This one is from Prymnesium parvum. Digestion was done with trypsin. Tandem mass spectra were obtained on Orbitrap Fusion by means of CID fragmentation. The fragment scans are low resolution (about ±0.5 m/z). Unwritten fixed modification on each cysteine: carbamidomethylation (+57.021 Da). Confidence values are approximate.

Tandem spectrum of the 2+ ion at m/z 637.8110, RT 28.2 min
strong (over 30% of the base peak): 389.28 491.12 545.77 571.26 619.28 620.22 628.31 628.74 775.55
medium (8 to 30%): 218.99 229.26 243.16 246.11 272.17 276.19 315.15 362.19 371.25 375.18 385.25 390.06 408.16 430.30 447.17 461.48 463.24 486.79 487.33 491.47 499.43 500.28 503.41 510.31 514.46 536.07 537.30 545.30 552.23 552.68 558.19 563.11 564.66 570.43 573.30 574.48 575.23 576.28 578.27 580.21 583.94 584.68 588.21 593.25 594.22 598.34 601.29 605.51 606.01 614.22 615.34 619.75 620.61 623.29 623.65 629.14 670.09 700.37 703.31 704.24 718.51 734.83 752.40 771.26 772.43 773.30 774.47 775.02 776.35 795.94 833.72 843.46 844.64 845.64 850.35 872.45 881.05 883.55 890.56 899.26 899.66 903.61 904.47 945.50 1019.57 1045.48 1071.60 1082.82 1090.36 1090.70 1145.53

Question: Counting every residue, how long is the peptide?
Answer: 13 residues long.

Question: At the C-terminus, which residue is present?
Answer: The residue is lysine (K).

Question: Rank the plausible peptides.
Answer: ALAEDGGTQVEGK (confidence 99%)

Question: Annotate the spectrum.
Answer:
  628.74 prec-H2O++
  545.77 y11++
  775.55 y8
  890.56 y9
  500.28 b5
  1019.57 y10
  1071.60 b11
  1090.70 y11
  385.25 b4
  872.45 y9-H2O
  843.46 b9
  718.51 y7

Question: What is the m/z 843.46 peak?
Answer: m/z 843.46 is assigned as b9, that is, the first 9 residues (ALAEDGGTQ), charge 1+.

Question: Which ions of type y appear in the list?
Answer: y7, y8, y9, y10 and y11.

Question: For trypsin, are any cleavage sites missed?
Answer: None were missed.

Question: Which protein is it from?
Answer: Zinc finger C2HC5-type domain-containing protein (AB1Y20_008386, A0AB34IQ37), residues 145 to 157.